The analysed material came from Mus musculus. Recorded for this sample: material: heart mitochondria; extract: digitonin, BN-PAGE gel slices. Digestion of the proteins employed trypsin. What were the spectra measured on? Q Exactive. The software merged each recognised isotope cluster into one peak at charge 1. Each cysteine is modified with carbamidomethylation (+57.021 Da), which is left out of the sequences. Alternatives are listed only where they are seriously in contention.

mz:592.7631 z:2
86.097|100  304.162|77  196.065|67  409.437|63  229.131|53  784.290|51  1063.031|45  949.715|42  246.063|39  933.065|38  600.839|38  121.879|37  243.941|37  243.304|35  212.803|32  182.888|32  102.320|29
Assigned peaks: -
Best candidate: no confident match
Precursor neutral mass: 1183.512 Da